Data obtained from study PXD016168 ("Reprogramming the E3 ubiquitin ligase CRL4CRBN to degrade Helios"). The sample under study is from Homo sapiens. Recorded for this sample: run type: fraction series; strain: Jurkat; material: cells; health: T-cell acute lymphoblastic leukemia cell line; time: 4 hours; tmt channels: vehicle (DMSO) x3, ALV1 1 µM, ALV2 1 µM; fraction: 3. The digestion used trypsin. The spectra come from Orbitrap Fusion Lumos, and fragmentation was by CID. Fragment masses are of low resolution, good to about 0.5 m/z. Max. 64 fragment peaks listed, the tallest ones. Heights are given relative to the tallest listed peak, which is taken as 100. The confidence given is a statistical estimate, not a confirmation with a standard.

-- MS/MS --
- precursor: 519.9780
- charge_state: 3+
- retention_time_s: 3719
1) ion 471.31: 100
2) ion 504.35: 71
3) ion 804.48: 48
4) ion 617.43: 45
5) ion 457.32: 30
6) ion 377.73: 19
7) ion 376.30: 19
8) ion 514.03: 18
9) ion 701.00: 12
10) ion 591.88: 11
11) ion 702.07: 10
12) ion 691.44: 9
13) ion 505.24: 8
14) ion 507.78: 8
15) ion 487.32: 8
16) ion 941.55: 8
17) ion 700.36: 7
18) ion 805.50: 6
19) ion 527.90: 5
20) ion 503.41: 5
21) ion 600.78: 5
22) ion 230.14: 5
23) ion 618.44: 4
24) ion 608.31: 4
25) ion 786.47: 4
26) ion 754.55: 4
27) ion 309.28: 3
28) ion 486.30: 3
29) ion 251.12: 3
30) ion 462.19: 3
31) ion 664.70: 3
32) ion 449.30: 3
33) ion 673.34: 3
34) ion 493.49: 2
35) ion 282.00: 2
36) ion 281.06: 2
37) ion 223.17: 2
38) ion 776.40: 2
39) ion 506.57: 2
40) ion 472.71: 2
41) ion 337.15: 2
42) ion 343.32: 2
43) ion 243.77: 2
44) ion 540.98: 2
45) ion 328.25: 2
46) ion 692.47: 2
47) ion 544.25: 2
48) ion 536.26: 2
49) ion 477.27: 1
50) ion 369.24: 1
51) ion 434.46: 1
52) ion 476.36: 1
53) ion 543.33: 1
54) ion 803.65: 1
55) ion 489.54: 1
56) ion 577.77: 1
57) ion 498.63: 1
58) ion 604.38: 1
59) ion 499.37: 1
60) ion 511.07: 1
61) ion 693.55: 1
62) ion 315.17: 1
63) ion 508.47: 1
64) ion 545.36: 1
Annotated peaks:
m/z 376.30: y1 +K(+229.16)
m/z 504.35: y2 +Q
m/z 617.43: y3 +I
m/z 309.28: y3++
m/z 754.55: y4 +H
m/z 377.73: y4++
m/z 608.31: y8++
m/z 503.41: b2 +(+229.16)-IC(+57.02)
m/z 691.44: b4 +TS
m/z 804.48: b5 +L
m/z 941.55: b6 +H
m/z 471.31: b6++
m/z 527.90: b7++ +I
m/z 591.88: b8++ +Q
m/z 487.32: y2-NH3
m/z 673.34: b4-H2O
m/z 786.47: b5-H2O
m/z 514.03: precursor-H2O+++
m/z 505.24: y2 iso1
m/z 618.44: y3 iso1
m/z 692.47: b4 iso1
m/z 805.50: b5 iso1
Candidates, best first:
#1 (+229.16)-IC(+57.02)TSLHIQK(+229.16)	0.99
Formula: C63[13C]8H122N16[15N]2O18S
Explained intensity: 75%
Bonds covered: 7 of 8
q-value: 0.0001
From protein: Structural maintenance of chromosomes protein 5 (SMC5, Q8IY18)
Location: 759-767
Protein's organism: Homo sapiens
Stretches of unproven order: T3-S4